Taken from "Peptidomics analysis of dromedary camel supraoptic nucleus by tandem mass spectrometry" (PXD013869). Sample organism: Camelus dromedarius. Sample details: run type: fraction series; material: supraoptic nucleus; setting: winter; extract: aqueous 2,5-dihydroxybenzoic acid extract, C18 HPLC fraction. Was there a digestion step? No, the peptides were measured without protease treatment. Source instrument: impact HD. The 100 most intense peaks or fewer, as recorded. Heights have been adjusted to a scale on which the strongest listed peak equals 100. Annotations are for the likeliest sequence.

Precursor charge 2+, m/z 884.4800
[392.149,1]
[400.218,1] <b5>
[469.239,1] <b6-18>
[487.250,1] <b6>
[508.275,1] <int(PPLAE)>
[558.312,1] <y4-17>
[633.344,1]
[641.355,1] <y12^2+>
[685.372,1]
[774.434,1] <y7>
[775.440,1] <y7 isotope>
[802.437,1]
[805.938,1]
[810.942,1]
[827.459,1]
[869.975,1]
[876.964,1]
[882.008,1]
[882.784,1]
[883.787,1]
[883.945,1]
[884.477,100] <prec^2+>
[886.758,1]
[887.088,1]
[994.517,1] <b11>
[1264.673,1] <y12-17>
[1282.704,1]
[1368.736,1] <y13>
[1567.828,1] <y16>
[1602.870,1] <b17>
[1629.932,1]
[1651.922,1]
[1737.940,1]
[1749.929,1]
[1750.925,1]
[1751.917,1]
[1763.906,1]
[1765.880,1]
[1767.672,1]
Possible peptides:
- SLGAASPPLAEAGAPRRF (90%)
PTMs: none
Elemental formula: C78H126N24O23
Matched intensity: 97%
Protein match: ProSAAS (ProSAAS, A0A5N4C195)
Position in protein: 45-62
Observed mass: 1766.945 Da
Residues the ladder does not order: S1-L2, G3-A5, P7-E11, A12-R17